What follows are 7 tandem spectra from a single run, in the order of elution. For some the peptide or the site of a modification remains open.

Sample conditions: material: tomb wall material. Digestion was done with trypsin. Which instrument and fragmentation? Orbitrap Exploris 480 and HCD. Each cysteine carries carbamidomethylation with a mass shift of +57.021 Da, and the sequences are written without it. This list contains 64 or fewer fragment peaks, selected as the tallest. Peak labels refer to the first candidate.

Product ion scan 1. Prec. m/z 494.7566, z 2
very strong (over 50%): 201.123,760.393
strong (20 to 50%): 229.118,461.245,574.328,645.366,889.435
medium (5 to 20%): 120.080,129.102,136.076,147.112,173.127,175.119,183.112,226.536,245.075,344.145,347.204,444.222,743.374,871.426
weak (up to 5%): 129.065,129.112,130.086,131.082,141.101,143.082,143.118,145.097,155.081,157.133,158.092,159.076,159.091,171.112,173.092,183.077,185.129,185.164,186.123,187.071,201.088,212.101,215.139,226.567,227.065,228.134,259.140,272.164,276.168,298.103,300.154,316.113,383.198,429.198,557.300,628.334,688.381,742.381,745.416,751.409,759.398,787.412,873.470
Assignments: none
ID: not identified

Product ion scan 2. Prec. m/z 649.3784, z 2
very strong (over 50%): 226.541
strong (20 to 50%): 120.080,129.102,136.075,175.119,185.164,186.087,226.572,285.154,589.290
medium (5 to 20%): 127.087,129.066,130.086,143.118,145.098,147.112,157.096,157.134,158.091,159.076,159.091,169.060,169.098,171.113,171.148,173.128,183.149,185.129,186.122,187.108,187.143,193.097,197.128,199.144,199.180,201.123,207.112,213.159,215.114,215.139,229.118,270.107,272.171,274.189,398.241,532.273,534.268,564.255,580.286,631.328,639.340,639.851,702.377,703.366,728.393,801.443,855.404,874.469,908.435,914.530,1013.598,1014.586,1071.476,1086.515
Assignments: 129.102 (y1-H2O), 130.086 (y1-NH3), 147.112 (y1), 158.091 (a2), 169.060 (b2-NH3), 186.087 (b2), 186.122 (y2-H2O), 187.108 (y2-NH3), 285.154 (b3), 532.273 (y6), 589.290 (y7), 702.377 (y8), 801.443 (y9), 914.530 (y10), 1013.598 (y11)
ID: GQVVIVLGPSGSGK
Confidence: tentative
Lower-ranked matches: GQVVIVIGPSGSGK (tentative)
Leucine and isoleucine cannot be told apart here.

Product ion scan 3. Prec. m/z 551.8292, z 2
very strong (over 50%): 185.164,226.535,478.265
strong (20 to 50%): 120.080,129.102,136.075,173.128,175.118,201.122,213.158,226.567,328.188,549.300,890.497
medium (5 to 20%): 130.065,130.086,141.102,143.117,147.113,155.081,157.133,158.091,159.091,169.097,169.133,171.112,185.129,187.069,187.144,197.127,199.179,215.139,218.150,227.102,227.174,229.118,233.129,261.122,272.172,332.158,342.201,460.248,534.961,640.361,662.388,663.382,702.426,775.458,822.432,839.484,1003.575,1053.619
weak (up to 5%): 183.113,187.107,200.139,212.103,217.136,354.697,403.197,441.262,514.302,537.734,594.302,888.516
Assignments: none
ID: unassigned

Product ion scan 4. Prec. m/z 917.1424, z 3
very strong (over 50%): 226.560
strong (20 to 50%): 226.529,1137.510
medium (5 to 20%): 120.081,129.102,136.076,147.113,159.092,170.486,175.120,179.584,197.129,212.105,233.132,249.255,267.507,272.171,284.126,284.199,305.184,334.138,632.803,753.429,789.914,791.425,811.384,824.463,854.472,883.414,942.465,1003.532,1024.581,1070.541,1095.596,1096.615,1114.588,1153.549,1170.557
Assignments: 129.102 (y1-H2O), 147.113 (y1), 197.129 (b2-CH4SO), 233.132 (a2), 284.126 (int(PGE)), 284.199 (int(GII)), 305.184 (y3), 753.429 (y7), 789.914 (y16++), 854.472 (y8), 1024.581 (y10), 1095.596 (y11), 1153.549 (b11-NH3), 1170.557 (b11)
ID: M[+15.9949]IGPNCPGIITPGESLAGITPHTITGK at M+1
Confidence: leaning
Lower-ranked matches: MIGPNCP[+15.9949]GIITPGESLAGITPHTITGK at M+1 (doubtful)
Same sequence; the site is what is uncertain.

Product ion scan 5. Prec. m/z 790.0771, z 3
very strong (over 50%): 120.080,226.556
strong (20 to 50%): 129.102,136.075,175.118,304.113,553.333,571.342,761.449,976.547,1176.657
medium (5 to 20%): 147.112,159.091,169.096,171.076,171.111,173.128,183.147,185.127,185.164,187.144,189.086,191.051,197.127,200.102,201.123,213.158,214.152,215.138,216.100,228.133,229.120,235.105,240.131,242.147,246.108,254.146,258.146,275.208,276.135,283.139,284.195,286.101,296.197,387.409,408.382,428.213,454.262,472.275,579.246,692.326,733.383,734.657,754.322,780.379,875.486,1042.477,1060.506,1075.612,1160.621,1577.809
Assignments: 120.080 (Imm-F), 129.102 (y1-H2O), 147.112 (y1), 171.076 (b2-H2O), 189.086 (b2), 275.208 (y2), 286.101 (b3-H2O), 304.113 (b3), 579.246 (b5), 692.326 (b6), 761.449 (y6), 875.486 (y7), 976.547 (y8), 1075.612 (y9), 1176.657 (y10)
ID: TSDFQIVGDDLTVTNPEFIKK at M+1
Confidence: confident
Lower-ranked matches: none close
Matched intensity: 30%

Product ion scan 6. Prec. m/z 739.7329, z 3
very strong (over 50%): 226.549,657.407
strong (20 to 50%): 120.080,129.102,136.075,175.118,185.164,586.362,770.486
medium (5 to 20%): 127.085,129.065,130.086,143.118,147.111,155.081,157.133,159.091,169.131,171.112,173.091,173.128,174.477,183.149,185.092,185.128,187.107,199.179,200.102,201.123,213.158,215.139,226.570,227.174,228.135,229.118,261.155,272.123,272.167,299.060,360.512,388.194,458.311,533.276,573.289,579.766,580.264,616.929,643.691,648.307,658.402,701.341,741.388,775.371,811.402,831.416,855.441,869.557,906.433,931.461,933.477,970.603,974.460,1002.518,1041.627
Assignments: none
ID: no reliable match

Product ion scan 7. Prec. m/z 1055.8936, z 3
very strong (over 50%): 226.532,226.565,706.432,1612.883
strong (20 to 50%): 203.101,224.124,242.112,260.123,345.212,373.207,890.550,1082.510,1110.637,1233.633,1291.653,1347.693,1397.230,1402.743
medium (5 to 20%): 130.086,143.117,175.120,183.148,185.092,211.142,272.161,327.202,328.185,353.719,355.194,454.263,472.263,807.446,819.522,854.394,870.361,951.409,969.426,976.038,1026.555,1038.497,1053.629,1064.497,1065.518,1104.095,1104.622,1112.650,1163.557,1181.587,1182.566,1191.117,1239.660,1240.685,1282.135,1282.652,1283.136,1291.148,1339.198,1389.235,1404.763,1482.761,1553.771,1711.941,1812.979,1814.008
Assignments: none
ID: no confident match